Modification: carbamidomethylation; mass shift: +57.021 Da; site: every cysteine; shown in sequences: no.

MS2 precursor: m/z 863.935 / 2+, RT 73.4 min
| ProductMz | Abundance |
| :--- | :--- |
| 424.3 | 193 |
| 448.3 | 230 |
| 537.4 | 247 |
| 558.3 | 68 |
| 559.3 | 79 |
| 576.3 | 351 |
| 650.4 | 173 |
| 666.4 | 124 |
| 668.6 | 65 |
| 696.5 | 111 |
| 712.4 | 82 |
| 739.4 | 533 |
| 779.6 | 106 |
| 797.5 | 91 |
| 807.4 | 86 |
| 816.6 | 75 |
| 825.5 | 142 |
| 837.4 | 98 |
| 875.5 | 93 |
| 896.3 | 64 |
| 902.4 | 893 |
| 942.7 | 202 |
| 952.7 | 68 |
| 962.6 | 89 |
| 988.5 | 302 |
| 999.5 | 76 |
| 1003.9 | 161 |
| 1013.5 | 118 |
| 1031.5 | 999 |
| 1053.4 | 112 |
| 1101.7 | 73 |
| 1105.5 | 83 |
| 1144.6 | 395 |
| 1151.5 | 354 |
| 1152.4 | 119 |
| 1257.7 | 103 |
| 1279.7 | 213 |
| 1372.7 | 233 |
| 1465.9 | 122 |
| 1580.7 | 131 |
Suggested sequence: GALLS[+27.9949]LIEYYQWDK
Match confidence: 75%
Other candidates: [+27.9949]-GALLSLIEYYQWDK (10%)
The site of the modification is ambiguous.
Observed mass: 1725.855 Da
Peak identities (top candidate): 448.3 is y3+, 558.3 is y4-H2O+, 559.3 is y4-NH3+, 576.3 is y4+, 668.6 is a7+, 696.5 is b7+, 739.4 is y5+, 797.5 is a8+, 807.4 is b8-H2O+, 825.5 is b8+, 902.4 is y6+, 988.5 is b9+, 1013.5 is y7-H2O+, 1031.5 is y7+, 1144.6 is y8+, 1151.5 is b10+, 1152.4 is b10+ 13C, 1257.7 is y9+, 1279.7 is b11+, 1372.7 is y10+, 1465.9 is b12+, 1580.7 is b13+

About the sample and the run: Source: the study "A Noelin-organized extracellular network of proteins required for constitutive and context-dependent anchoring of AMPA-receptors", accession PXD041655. Organisms in this study: Mus musculus and Rattus norvegicus. Protease used: trypsin. Peptide fragmentation: CID. Expect fragment mass errors of up to 0.5 m/z.